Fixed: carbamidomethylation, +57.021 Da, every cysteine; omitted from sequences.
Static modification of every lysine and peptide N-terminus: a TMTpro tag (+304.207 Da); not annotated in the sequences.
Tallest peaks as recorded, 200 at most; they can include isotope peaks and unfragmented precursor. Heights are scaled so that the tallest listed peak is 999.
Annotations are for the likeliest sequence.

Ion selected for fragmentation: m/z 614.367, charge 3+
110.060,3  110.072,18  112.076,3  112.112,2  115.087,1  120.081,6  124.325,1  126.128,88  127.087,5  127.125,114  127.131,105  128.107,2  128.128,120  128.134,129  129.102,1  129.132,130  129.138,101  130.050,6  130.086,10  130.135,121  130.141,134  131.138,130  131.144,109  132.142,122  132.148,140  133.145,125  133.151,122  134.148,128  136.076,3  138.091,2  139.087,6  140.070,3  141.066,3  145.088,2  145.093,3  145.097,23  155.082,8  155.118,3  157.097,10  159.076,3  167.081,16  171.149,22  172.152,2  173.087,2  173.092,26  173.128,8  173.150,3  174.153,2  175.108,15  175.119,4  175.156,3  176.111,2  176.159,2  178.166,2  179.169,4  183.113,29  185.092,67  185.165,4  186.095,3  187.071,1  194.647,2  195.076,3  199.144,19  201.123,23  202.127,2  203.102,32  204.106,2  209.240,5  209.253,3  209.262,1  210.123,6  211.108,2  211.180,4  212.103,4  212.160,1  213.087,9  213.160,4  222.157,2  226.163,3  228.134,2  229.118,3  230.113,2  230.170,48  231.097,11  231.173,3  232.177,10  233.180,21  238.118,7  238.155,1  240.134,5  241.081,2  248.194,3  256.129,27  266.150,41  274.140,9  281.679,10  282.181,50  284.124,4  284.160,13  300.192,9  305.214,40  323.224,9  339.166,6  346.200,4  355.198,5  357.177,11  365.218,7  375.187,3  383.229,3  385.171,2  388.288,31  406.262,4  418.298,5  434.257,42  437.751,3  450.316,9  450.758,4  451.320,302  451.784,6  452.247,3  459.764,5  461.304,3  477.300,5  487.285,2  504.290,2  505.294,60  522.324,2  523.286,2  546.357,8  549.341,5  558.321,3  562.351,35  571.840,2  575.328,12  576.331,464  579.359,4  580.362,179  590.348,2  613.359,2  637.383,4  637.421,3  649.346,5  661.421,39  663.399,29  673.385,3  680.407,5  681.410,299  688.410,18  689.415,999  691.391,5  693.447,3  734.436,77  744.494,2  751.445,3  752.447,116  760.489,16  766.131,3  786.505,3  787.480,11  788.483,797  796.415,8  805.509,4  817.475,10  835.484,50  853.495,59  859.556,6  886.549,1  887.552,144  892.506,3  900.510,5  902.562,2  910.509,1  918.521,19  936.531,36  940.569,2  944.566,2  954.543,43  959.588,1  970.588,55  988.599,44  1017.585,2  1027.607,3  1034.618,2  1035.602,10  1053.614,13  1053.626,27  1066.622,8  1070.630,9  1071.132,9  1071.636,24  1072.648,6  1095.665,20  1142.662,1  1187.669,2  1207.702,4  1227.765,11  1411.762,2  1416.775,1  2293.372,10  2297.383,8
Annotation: tag reporter 126.128, tag reporter 127.125, tag reporter 127.131, tag reporter 128.128, tag reporter 128.134, tag reporter 129.132, tag reporter 129.138, tag reporter 130.135, tag reporter 130.141, tag reporter 131.138, tag reporter 131.144, tag reporter 132.142, tag reporter 132.148, tag reporter 133.145, tag reporter 133.151, tag reporter 134.148, internal TA-CO 145.097, internal TA-H2O 155.082, internal VV-CO 171.149, internal VV-CO M+1 172.152, internal TA 173.092, internal VT-CO 173.128, internal TT-CO 175.108, internal TT-CO M+1 176.111, internal VT-H2O 183.113, internal TT-H2O 185.092, internal IV-CO 185.165, internal TT-H2O M+1 186.095, internal VV 199.144, internal VT 201.123, internal VT M+1 202.127, internal TT 203.102, internal TT M+1 204.106, internal TE-H2O 213.087, internal IV 213.160, y1 2+ 226.163, internal TE 231.097, internal TTA-H2O 256.129, internal TTA 274.140, y2-H2O 2+ 281.679, internal VVT-H2O 282.181, internal VVT 300.192, whole tag 305.214, internal TTAT 375.187, a1 406.262, b1 434.257, y1 451.320, a2 477.300, b2-H2O 487.285, b2 505.294, b3-H2O 558.321, y2-H2O 562.351, b3 576.331, y2 580.362, a4 661.421, y3-H2O 663.399, y3 681.410, b4 689.415, y4-H2O 734.436, y4 752.447, a5 760.489, b5 788.483, y5-H2O 835.484, y5 853.495, a6 859.556, b6 887.552, y6-H2O 936.531, y6 954.543, b7-H2O 970.588, b7 988.599, y7-H2O 1035.602, y7 1053.614, b8-H2O 1071.636, b8-H2O M+1 1072.648
Assignment: EAAIVVTTATEK
Probability correct: 99%
PTMs: only the fixed ones; Formula: C69[13C]14H143N15[15N]4O26; Monoisotopic mass: 1840.0803 Da; Intensity explained: 90%; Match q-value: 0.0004; From protein: Titin (TTN, A0A9F5I8Y1); Protein positions: 473-484; Precursor neutral mass: 1840.079 Da

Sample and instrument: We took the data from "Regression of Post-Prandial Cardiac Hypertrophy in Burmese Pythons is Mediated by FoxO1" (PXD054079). Source species: Python bivittatus. Sample conditions: material: heart ventricle tissue; mixed: pooled feeding timepoints (TMT multiplex). The digest was prepared with trypsin. Mass spectrometer: Q Exactive HF-X. Fragment peaks have been charge-reduced to 1+ wherever their charge could be determined.